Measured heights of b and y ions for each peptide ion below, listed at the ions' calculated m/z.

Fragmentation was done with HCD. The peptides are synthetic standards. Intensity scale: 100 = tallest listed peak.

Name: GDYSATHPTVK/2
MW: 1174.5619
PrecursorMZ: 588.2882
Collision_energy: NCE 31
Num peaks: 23
147.1128 21 y1
173.0557 12 b2
246.1812 11 y2
291.1739 2 y5++
336.1190 17 b3
341.6978 3 y6++
347.2289 9 y3
377.2163 8 y7++
420.7323 26 y8++
423.1510 9 b4
444.2816 100 y4
494.1881 3 b5
502.2640 42 y9++
559.7775 6 y10++
581.3406 24 y5
595.2358 3 b6
682.3882 44 y6
732.2947 11 b7
753.4254 57 y7
840.4574 83 y8
930.3952 4 b9
1003.5208 12 y9
1029.4636 5 b10

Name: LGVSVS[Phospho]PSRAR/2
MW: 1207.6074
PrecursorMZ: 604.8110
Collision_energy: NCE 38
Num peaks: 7
171.1128 58 b2
175.1190 100 y1
246.1561 33 y2
270.1812 25 b3
293.6746 39 y5++
357.2133 20 b4
586.3420 45 y5

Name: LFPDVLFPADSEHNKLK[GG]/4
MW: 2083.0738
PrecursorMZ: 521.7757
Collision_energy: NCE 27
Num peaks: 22
261.1557 10 y1
374.2398 3 y2
418.2142 30 y10+++
467.2370 6 y11+++
473.2395 2 b4
485.2592 1 y7++
502.3347 1 y3
542.7727 4 y8++
572.3079 16 b5
578.2913 8 y9++
608.6477 17 y15+++
616.3777 3 y4
626.8177 100 y10++
685.3920 22 b6
700.3519 22 y11++
753.4366 2 y5
756.8939 4 y12++
806.4281 4 y13++
832.4603 2 b7
863.9416 2 y14++
969.5112 1 y7
1084.5382 1 y8